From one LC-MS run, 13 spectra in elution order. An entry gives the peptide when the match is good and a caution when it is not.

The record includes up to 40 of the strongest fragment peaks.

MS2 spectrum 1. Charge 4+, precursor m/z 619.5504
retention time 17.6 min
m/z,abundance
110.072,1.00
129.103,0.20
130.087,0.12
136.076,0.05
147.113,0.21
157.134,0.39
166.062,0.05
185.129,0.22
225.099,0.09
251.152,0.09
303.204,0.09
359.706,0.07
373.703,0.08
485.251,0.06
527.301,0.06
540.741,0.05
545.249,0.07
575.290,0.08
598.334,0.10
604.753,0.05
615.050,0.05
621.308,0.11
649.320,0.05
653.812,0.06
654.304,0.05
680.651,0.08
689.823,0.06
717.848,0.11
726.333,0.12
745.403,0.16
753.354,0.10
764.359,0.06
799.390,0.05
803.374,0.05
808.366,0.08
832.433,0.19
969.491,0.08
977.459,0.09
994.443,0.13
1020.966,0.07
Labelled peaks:
147.113  y1 +K
303.204  y3 +GV
527.301  y5 +SH
598.334  y6 +A
745.403  y7 +F
832.433  y8 +S
969.491  y9 +H
485.251  y9^2
649.320  y12^2 +EAQ
717.848  y13^2 +H
799.390  y14^2 +Y
680.651  y18^3
726.333  y19^3 +H
185.129  b2 +AL
373.703  b7^2
653.812  b11^2
753.354  b13^2 +AQ
129.103  y1-H2O
130.087  y1-NH3
157.134  a2
615.050  prec-NH3^4
225.099  internal-HS
251.152  internal-LH
110.072  imm. H
136.076  imm. Y
Interpretation: ALLHSSHMYHEAQHSFASHGVK via the M+1 peak
Probability: 99%
Competing matches: -

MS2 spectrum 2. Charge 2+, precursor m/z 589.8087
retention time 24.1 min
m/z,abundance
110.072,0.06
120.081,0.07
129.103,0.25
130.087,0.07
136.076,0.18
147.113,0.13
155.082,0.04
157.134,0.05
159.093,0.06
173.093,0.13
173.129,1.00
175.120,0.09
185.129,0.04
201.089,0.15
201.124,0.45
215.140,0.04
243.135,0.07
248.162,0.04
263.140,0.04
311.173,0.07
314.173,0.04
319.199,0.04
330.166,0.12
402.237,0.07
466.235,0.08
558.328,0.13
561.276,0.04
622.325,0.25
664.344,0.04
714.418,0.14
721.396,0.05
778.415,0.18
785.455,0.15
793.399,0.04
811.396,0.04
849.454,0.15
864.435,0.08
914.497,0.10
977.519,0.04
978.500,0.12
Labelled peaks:
147.113  y1 +K
248.162  y2 +T
319.199  y3 +A
466.235  y4 +M(+15.99)
622.325  y6 +GV
721.396  y7 +V
778.415  y8 +G
849.454  y9 +A
978.500  y10 +E
201.124  b2 +SL
330.166  b3 +E
129.103  y1-H2O
130.087  y1-NH3
402.237  y4-CH4SO
558.328  y6-CH4SO
714.418  y8-CH4SO
785.455  y9-CH4SO
914.497  y10-CH4SO
173.129  a2
155.082  internal-AT-H2O
173.093  internal-AT
201.089  internal-EA
215.140  internal-LE-CO
243.135  internal-LE
314.173  internal-LEA
Interpretation: SLEAGVGVM(+15.99)ATK
Probability: 99%
Competing matches: -

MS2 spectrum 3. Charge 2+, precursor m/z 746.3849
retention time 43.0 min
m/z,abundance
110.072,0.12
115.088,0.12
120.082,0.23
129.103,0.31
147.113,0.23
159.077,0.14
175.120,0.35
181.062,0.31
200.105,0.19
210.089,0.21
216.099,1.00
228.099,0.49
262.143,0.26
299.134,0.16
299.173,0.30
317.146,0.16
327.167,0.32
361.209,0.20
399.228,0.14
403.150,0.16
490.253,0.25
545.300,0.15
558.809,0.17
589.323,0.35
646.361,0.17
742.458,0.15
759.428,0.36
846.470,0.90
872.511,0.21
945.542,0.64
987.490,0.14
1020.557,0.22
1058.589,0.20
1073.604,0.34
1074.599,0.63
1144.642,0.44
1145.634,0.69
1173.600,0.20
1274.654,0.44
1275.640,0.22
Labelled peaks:
147.113  y1 +K
262.143  y2 +D
361.209  y3 +V
490.253  y4 +E
589.323  y5 +V
759.428  y7 +GI
872.511  y8 +L
1173.600  y11 +DAD
1274.654  y12 +T
216.099  b2 +SQ
317.146  b3 +T
129.103  y1-H2O
299.134  b3-H2O
399.228  internal-DLGI
403.150  internal-TDAD
Interpretation: SQTDADLGIVEVDK via the M+2 peak
Probability: 90%
Competing matches: -

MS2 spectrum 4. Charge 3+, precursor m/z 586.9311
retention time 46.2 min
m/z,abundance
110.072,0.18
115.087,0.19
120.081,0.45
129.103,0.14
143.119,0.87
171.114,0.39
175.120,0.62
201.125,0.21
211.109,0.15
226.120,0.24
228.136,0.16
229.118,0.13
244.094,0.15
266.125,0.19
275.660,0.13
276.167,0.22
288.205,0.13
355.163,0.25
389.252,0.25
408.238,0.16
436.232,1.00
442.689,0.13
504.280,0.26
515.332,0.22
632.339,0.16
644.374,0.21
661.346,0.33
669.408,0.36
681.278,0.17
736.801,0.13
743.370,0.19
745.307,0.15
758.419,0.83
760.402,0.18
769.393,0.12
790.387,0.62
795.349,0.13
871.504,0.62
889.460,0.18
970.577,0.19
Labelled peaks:
175.120  y1 +R
276.167  y2 +T
389.252  y3 +I
504.280  y4 +D
632.339  y5 +Q
760.402  y6 +Q
681.278  y11^2
745.307  y12^2 +Q
171.114  b2 +GL
743.370  y6-NH3
736.801  y12-NH3^2
143.119  a2
120.081  imm. F
Interpretation: GLVQDFSDDQQDITR plus a sodium ion in place of a proton (+21.982 Da), site not determined
Probability: 90%
Competing matches: -

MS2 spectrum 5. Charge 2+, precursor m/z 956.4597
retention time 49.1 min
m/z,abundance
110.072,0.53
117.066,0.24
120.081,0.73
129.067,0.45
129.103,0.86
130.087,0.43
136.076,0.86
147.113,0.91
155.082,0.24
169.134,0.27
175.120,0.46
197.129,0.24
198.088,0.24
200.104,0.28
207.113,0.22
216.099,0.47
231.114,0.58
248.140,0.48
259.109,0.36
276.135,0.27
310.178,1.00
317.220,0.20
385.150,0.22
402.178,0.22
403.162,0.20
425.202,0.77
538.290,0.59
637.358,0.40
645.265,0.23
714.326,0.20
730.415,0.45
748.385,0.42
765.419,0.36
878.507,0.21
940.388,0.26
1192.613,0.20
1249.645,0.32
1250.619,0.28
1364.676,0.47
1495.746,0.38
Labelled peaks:
147.113  y1 +K
310.178  y2 +Y
425.202  y3 +D
538.290  y4 +I
637.358  y5 +V
765.419  y6 +Q
878.507  y7 +I
1192.613  y10 +GQE
1249.645  y11 +G
1364.676  y12 +N(+0.98)
276.135  b2 +QF
129.103  y1-H2O
130.087  y1-NH3
748.385  y6-NH3
259.109  b2-NH3
402.178  b4-H2O
403.162  b4-NH3
645.265  b6-H2O
248.140  a2
198.088  internal-SQ-H2O
216.099  internal-SQ
120.081  imm. F
136.076  imm. Y
Interpretation: QFGSQN(+0.98)GGQEIQVIDYK
Probability: 90%
Competing matches: -

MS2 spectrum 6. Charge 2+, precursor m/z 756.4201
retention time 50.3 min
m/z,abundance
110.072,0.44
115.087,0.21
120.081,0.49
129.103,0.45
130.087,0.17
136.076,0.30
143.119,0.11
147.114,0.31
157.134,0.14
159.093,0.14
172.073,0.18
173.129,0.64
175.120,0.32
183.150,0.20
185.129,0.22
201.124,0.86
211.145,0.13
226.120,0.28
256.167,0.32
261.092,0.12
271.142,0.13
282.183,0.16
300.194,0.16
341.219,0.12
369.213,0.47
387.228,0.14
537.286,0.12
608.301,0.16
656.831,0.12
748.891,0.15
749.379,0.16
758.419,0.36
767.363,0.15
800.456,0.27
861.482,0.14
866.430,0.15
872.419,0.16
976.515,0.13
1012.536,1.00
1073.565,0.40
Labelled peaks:
147.114  y1 +K
800.456  y8
1012.536  y10 +PN(+0.98)
201.124  b2 +TV
300.194  b3 +V
387.228  b4 +S
129.103  y1-H2O
130.087  y1-NH3
282.183  b3-H2O
369.213  b4-H2O
173.129  a2
Interpretation: TVVSIPN(+0.98)GPSELAVK
Probability: 90%
Competing matches: -

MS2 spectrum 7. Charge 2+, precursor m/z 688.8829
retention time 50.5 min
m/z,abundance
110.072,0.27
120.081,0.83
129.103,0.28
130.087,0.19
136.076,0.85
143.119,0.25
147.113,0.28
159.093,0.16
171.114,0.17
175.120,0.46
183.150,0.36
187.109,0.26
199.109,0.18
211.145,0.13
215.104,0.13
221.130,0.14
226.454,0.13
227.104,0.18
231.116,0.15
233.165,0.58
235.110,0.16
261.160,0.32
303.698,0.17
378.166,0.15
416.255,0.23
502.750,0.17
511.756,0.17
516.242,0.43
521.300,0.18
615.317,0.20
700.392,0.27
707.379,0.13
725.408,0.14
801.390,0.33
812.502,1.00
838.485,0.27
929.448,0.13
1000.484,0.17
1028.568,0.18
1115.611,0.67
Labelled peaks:
175.120  y1 +R
416.255  y3 +QL
812.502  y7
1028.568  y9 +SE
1115.611  y10 +S
261.160  b2 +IF
233.165  a2
120.081  imm. F
Interpretation: IFSSEPSVLQLR via the M+1 peak
Probability: 70%
Competing matches: -

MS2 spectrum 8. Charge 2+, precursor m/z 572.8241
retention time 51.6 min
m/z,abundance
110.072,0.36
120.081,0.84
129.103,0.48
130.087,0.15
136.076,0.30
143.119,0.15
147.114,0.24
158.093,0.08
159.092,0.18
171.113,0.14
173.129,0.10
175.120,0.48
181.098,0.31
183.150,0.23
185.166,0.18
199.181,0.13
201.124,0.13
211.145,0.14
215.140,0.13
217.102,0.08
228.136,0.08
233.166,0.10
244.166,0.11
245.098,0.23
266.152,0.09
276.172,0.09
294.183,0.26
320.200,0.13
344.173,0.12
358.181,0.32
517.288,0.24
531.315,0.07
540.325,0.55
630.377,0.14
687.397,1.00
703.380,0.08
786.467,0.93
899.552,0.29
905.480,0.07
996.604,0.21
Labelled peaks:
175.120  y1 +R
517.288  y4 +GVW
630.377  y5 +L
687.397  y6 +G
786.467  y7 +V
899.552  y8 +I
996.604  y9 +P
245.098  b2 +M(+15.99)P
358.181  b3 +I
158.093  y1-NH3
344.173  y2-NH3
181.098  b2-CH4SO
294.183  b3-CH4SO
217.102  a2
540.325  prec-CH4SO^2
143.119  internal-GL-CO
171.113  internal-GL
183.150  internal-PI-CO
211.145  internal-PI
228.136  internal-GLG
159.092  imm. W
Interpretation: M(+15.99)PIVGLGVWR via the M+1 peak
Probability: 99%
Competing matches: -

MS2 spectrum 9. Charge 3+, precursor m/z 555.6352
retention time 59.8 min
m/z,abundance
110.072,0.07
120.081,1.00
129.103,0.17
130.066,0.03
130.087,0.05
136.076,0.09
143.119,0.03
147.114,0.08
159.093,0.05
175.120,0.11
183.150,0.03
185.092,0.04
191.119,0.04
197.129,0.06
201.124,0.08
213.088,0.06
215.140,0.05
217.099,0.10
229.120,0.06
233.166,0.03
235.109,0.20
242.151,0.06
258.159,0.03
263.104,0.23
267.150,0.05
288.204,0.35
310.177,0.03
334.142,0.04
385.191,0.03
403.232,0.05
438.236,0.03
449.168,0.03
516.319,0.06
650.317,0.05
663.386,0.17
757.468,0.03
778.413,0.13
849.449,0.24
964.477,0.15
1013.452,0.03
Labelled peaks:
147.114  y1 +K
129.103  y1-H2O
130.087  y1-NH3
215.140  a2
110.072  imm. H
Interpretation: ELQN(+0.98)VIAHLEEQLK
Probability: 35%
Competing matches: ELQNVIAHLEEQ(+0.98)LK, 5%; ELQ(+0.98)NVIAHLEEQLK, 5%; ELQNVIAHLEEQLK via the M+1 peak, 5%

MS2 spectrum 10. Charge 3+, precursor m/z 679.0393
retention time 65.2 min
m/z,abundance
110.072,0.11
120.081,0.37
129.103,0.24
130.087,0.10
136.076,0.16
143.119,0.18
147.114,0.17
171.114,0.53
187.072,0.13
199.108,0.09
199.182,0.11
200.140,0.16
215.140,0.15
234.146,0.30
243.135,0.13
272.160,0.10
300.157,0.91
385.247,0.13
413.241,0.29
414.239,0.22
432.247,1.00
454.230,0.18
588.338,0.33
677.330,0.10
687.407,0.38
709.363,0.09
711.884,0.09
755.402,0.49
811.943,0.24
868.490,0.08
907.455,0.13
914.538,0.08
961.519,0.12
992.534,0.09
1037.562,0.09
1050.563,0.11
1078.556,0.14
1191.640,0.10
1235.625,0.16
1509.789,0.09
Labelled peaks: none
Interpretation: unidentified

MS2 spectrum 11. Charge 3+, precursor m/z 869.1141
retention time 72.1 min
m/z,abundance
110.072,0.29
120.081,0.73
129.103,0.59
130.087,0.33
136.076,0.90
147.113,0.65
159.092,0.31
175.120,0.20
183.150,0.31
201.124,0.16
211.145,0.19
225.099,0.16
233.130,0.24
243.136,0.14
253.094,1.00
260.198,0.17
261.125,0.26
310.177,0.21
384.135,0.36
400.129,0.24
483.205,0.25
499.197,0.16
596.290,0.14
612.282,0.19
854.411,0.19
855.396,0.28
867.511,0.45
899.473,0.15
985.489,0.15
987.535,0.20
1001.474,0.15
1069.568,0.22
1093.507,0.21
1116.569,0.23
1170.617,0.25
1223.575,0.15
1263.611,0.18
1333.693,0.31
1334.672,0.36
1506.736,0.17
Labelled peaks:
147.113  y1 +K
260.198  y2 +I
987.535  y9
1116.569  y20^2
261.125  b2 +YP
1223.575  b10
129.103  y1-H2O
130.087  y1-NH3
233.130  a2
136.076  imm. Y
Interpretation: YPLNEEILNDAPNINEAATQLIK with a sodium ion in place of a proton (+21.982 Da) (unlocalised)
Probability: 40%
Competing matches: -

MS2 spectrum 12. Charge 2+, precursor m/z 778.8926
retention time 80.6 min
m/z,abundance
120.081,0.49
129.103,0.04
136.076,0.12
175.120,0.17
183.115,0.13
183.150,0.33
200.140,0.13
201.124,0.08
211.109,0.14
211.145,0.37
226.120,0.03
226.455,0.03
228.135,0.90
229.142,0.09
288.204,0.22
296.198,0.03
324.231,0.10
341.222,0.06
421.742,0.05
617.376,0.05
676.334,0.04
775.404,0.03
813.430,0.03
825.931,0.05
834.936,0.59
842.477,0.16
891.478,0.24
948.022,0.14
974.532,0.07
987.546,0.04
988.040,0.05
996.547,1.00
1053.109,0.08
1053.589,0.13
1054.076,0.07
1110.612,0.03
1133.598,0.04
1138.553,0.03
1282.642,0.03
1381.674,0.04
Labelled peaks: none
Interpretation: not identified

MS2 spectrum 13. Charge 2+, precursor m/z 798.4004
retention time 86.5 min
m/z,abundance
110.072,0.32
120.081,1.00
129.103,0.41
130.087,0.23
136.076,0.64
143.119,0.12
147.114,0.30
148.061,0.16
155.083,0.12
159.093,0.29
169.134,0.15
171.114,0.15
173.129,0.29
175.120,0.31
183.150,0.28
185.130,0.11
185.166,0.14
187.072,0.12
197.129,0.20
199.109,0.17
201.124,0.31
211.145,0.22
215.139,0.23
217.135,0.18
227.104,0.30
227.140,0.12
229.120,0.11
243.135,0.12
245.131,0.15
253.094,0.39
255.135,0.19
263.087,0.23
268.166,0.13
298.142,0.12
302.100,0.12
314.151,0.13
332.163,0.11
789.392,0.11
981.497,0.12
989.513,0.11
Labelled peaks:
147.114  y1 +K
981.497  y9
253.094  b2 +DH
129.103  y1-H2O
130.087  y1-NH3
789.392  prec-NH3^2
110.072  imm. H
120.081  imm. F
Interpretation: DHTFIFEDSVSGIK via the M+1 peak
Probability: 40%
Competing matches: IDEGSIKFGDDSKGK, 10%

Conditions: Proteins were proteolysed with trypsin. Fragmentation method: HCD.